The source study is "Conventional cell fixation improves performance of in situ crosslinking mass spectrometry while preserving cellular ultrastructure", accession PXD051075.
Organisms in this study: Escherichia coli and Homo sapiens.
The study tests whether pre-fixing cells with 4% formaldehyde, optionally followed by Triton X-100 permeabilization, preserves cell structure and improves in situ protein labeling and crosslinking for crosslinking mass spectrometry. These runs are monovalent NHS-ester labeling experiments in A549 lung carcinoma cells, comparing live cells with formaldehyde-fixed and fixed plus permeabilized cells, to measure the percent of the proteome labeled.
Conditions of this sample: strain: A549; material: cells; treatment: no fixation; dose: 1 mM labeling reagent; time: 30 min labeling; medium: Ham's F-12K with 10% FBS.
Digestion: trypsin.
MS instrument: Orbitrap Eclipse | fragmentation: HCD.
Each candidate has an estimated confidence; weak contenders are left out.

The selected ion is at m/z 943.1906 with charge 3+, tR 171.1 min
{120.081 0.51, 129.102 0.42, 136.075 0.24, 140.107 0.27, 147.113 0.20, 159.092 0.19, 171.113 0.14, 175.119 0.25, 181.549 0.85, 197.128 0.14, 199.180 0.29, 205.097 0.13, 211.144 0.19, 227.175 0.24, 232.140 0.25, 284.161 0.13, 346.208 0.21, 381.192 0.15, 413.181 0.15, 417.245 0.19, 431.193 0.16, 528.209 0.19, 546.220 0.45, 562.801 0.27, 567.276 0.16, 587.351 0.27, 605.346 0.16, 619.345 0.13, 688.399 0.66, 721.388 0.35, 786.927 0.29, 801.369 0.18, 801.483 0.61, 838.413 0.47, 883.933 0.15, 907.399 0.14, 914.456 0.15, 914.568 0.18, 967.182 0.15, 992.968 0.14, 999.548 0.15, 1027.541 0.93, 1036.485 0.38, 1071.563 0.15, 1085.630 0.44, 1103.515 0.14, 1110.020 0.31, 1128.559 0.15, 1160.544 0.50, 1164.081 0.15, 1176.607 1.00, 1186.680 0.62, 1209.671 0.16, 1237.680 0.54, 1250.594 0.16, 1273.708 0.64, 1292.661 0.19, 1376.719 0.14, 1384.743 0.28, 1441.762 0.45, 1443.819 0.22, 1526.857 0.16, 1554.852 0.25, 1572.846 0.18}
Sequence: ILESDRK[+56.0262]EPLFGISTGNLITGLAAGAK (90%)
Mods: propionylation on K7
Formula: C126H211N33O40
Calculated monoisotopic mass: 2826.5491 Da
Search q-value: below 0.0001
Organism: Homo sapiens
Observed mass: 2826.550 Da
Interpreted peaks:
120.081: imm(F)
129.102: y1-H2O
147.113: y1
171.113: int. GI
199.180: a2
205.097: int. FG
211.144: int. PL
227.175: b2
346.208: y4
417.245: y5
562.801: b9^2+
587.351: y7
619.345: b10^2+
688.399: y8
721.388: b12^2+
801.483: y9
914.568: y10
999.548: a8
1027.541: b8
1085.630: y12
1186.680: y13
1237.680: b10
1273.708: y14
1384.743: b11
1441.762: b12
1443.819: y16
1526.857: a13
1554.852: b13